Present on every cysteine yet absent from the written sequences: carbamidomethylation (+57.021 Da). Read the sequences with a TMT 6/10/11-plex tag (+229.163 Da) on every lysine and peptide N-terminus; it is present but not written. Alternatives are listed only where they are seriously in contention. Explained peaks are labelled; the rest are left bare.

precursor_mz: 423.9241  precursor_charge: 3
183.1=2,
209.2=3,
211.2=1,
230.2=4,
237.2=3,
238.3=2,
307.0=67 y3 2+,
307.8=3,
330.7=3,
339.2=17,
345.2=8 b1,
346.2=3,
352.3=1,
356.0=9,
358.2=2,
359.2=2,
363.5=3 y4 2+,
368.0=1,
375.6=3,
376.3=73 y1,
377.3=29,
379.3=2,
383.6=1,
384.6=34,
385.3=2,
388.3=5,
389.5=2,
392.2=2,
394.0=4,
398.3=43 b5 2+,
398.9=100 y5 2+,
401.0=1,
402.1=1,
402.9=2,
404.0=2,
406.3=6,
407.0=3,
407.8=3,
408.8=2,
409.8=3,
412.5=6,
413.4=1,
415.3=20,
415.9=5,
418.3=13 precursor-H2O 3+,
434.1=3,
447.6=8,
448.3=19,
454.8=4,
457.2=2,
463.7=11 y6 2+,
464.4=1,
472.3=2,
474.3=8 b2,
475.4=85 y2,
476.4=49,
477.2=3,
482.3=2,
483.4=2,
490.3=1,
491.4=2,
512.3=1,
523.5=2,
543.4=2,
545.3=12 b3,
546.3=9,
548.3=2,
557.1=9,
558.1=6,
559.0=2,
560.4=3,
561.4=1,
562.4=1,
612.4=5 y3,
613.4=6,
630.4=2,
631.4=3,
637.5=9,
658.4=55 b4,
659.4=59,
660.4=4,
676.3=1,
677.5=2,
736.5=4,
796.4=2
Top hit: DEALHVK, confident, 99%
Modified residues: only the fixed ones | Error: +0.8 ppm | Intensity explained: 53% | Source protein: Microtubule-associated protein 1A (MAP1A, P78559) | Location: 1391-1397 | Organism: Homo sapiens | Neutral mass: 1268.750 Da

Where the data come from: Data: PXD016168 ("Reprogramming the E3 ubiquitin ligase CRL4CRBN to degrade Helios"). Sample: Homo sapiens. Conditions of this sample: run type: fraction series; strain: Jurkat; material: cells; health: T-cell acute lymphoblastic leukemia cell line; time: 4 hours; tmt channels: vehicle (DMSO) x3, ALV1 1 µM, ALV2 1 µM; fraction: 17. Proteolysis was carried out with trypsin. Fragmentation: CID; instrument: Orbitrap Fusion Lumos. MS2 resolution: low (0.5 m/z tolerance).